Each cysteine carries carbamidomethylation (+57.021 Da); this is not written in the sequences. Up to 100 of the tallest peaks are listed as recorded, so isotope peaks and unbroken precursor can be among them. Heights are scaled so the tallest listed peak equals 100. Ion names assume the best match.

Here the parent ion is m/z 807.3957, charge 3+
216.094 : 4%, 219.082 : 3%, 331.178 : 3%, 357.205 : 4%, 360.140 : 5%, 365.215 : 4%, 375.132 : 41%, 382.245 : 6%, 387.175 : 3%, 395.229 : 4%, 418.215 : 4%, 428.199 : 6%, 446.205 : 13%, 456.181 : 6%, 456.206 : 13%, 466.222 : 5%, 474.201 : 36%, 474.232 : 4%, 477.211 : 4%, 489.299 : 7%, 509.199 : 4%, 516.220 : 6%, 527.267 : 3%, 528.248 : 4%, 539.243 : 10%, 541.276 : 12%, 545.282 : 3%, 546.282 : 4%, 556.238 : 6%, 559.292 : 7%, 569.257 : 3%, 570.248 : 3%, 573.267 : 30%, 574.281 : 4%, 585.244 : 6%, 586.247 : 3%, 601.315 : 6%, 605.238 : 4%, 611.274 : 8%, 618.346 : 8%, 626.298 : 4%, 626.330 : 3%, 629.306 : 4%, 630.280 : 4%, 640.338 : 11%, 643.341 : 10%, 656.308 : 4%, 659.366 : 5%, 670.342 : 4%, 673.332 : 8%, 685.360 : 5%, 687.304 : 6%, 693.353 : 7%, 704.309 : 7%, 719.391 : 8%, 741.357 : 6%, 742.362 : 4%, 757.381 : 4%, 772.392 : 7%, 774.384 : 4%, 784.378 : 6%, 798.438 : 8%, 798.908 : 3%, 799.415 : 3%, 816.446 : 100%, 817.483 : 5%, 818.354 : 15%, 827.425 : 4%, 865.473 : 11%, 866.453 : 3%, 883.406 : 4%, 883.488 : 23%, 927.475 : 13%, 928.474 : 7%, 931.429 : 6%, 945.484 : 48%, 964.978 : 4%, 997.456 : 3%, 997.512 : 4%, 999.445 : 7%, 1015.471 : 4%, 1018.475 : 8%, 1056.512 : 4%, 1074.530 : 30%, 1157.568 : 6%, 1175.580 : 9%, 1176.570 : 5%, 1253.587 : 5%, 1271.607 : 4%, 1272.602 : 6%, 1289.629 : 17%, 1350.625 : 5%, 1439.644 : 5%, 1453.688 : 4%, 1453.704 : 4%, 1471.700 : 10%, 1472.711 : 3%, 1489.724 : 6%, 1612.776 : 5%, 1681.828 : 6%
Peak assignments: 489.299 [y_4], 618.346 [y_5], 719.391 [y_6], 816.446 [y_7], 945.484 [y_8], 1074.530 [y_9], 1175.580 [y_10], 1289.629 [y_11], 1489.724 [y_13], 375.132 [b_3], 474.201 [b_4], 573.267 [b_5], 704.309 [b_6], 818.354 [b_8], 931.429 [b_9], 1018.475 [b_10], 601.315 [y_5-NH3], 798.438 [y_7-H2O], 799.415 [y_7-NH3], 927.475 [y_8-H2O], 1056.512 [y_9-H2O], 1157.568 [y_10-H2O], 1271.607 [y_11-H2O], 1272.602 [y_11-NH3], 693.353 [y_12-NH3++], 964.978 [y_18-H2O++], 556.238 [b_5-NH3], 219.082 [a_2], 446.205 [a_4], 360.140 [internal TEE], 456.206 [internal PTEQ], 670.342 [internal PTEQTI], 928.474 [y_8-H2O 13C]
Proposed peptide: DMQVVMGGLSLNTEEPTEQTIK
Reliability: 99%
Monoisotopic mass: 2419.1611 Da | Share of listed intensity explained: 58% | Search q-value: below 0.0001 | Source protein: trypsin (habp2, A0A8D0D7H9) | Location: 439-460 | Precursor neutral mass: 2419.165 Da | Order taken from the database: D1-Q3, Q19-K22

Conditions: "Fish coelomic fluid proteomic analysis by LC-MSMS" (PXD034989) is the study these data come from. The protease used was trypsin. Spectra were acquired on timsTOF Pro.